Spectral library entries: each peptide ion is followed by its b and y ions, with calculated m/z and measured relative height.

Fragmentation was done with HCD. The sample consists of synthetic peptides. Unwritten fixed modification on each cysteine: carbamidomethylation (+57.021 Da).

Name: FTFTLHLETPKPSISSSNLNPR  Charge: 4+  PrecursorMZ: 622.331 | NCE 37
> [175.119:215] [y1]
> [249.123:630] [b2]
> [250.153:15] [y4^2+]
> [272.172:615] [y2]
> [386.215:569] [y3]
> [396.192:31] [b3]
> [497.239:31] [b4]
> [499.299:476] [y4]
> [586.307:230] [y11^2+]
> [596.317:77] [b16^3+]
> [613.342:538] [y5]
> [626.334:138] [y17^3+]
> [650.354:92] [y12^2+]
> [664.029:15] [y18^3+]
> [698.881:108] [y13^2+]
> [700.374:446] [y6]
> [746.734:46] [y20^3+]
> [747.382:108] [b6]
> [749.405:92] [y14^2+]
> [750.398:15] [b13^2+]
> [771.402:31] [b21^3+]
> [780.417:31] [y21^3+]
> [787.406:538] [y7]
> [813.926:77] [y15^2+]
> [860.466:61] [b7]
> [870.468:138] [y16^2+]
> [874.438:999] [y8]
> [938.997:108] [y17^2+]
> [987.522:246] [y9]
> [989.509:108] [b8]
> [994.510:15] [b18^2+]
> [995.539:46] [y18^2+]
> [1046.063:31] [y19^2+]
> [1074.554:307] [y10]
> [1090.557:92] [b9]
> [1171.607:784] [y11]
> [1299.702:31] [y12]
> [1315.704:15] [b11]
> [1396.754:77] [y13]
> [1497.802:15] [y14]

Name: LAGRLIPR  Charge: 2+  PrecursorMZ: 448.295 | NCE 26
> [175.119:450] [y1]
> [185.128:320] [b2]
> [242.150:20] [b3]
> [272.172:410] [y2]
> [356.235:140] [y6^2+]
> [385.256:150] [y3]
> [391.753:150] [y7^2+]
> [398.251:200] [b4]
> [498.340:490] [y4]
> [511.335:140] [b5]
> [624.419:999] [b6]
> [721.472:190] [b7]

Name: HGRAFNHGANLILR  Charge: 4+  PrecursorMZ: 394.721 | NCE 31
> [175.119:400] [y1]
> [195.088:40] [b2]
> [274.137:779] [b7^3+]
> [285.151:30] [b5^2+]
> [288.203:999] [y2]
> [293.144:699] [b8^3+]
> [316.823:180] [b9^3+]
> [342.172:519] [b6^2+]
> [351.189:20] [b3]
> [354.837:260] [b10^3+]
> [392.532:30] [b11^3+]
> [401.287:779] [y3]
> [410.702:300] [b7^2+]
> [439.212:679] [b8^2+]
> [474.731:340] [b9^2+]
> [480.272:10] [y13^3+]
> [514.371:280] [y4]
> [531.752:889] [b10^2+]
> [569.294:20] [b5]
> [588.294:110] [b11^2+]
> [628.414:350] [y5]
> [683.337:240] [b6]
> [699.451:110] [y6]
> [756.473:60] [y7]
> [820.396:40] [b7]